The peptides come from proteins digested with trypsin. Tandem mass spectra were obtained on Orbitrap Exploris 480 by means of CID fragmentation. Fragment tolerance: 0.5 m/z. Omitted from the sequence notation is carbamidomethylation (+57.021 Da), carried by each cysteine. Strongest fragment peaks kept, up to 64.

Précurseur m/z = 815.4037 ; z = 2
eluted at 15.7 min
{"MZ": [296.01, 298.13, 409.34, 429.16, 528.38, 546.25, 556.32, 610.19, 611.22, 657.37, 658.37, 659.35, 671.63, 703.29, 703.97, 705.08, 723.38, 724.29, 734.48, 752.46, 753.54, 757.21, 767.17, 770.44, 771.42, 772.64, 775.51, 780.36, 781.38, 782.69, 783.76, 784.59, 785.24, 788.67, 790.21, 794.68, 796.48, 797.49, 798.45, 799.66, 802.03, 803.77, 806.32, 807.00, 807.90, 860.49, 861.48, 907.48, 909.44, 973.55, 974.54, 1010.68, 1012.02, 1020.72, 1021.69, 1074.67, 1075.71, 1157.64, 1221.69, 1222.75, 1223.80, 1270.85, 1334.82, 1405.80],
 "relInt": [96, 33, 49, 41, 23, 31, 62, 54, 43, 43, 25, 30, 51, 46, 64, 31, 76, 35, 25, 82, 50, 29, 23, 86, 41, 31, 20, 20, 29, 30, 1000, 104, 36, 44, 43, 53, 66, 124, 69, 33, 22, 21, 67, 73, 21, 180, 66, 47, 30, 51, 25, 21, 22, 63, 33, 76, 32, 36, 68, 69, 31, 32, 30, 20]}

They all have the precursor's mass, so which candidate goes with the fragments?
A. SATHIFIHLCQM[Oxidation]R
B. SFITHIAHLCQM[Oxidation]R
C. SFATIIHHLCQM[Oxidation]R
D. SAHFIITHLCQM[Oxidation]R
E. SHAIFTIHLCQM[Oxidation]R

The answer is SHAIFTIHLCQM[Oxidation]R, option E.

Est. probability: 99%
Annotated peaks: 860.49 y6, 770.44 b7, 752.46 b7-H2O, 723.38 y5, 1074.67 y8, 1221.69 y9, 861.48 y6 13C, 1020.72 b9, 556.32 b5, 610.19 y4, 973.55 y7, 753.54 b7-H2O 13C, 409.34 b4, 907.48 b8, 657.37 b6, 771.42 b7 13C, 724.29 y5 13C, 1021.69 b9 13C, 1075.71 y8 13C, 1334.82 y10, 974.54 y7 13C, 528.38 a5, 1405.80 y11